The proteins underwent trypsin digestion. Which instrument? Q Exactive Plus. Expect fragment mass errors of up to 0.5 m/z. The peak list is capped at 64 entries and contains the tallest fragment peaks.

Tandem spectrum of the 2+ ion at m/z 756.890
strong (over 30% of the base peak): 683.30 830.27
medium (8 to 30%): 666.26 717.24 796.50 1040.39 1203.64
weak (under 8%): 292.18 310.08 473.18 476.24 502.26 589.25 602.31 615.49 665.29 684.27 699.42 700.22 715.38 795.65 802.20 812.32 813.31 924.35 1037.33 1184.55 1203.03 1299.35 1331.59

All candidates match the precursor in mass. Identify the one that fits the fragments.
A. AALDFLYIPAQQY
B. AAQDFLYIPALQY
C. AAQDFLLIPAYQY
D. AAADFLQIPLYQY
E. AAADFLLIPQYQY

Answer: D
A count of matched b and y ions gives 3 for A, 3 for B, 5 for C, 15 for D and 11 for E.

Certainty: 99%
Annotation: 292.18 is y2-18; 310.08 is y2; 473.18 is y3; 476.24 is b5; 589.25 is b6; 665.29 is y5-18; 666.26 is y5-17; 683.30 is y5; 684.27 is y5 isotope; 700.22 is b7-17; 717.24 is b7; 796.50 is y6; 812.32 is b8-18; 830.27 is b8; 924.35 is y7; 1037.33 is y8; 1040.39 is b10; 1203.64 is b11; 1331.59 is b12